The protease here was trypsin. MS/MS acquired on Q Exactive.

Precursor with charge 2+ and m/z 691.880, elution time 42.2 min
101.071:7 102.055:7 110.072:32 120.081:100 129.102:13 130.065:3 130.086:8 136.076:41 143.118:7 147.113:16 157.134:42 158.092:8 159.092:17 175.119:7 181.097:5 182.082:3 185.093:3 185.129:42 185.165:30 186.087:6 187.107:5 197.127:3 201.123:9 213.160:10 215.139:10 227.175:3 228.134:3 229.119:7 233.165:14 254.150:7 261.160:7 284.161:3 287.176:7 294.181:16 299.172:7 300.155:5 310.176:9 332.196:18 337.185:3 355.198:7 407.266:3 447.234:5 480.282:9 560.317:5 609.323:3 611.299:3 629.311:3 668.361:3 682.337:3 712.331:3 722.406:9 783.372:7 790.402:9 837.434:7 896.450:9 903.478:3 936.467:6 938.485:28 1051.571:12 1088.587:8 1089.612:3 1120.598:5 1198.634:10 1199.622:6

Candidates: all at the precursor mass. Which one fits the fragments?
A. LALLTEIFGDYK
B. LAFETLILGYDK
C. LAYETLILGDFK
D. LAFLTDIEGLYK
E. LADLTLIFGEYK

Chosen: D (LAFLTDIEGLYK). Tally of matched b and y ions: 4 for A, 5 for B, 4 for C, 12 for D and 5 for E.

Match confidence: 99%
Ions assigned:
| m/z | ion |
|---|---|
| 120.081 | Imm-F |
| 157.134 | a2 |
| 185.129 | b2 |
| 136.076 | Imm-Y |
| 938.485 | y8 |
| 332.196 | b3 |
| 147.113 | y1 |
| 233.165 | int. FL-CO |
| 129.102 | y1-H2O |
| 1051.571 | y9 |
| 215.139 | int. LT |
| 1198.634 | y10 |
| 722.406 | y6 |
| 480.282 | y4 |
| 201.123 | int. DI-CO |
| 310.176 | y2 |
| 130.086 | y1-NH3 |
| 229.119 | int. DI |
| 837.434 | y7 |
| 261.160 | int. FL |
| 102.055 | Imm-E |
| 300.155 | int. IEG |
| 903.478 | b8 |
| 609.323 | y5 |
| 197.127 | int. LT-H2O |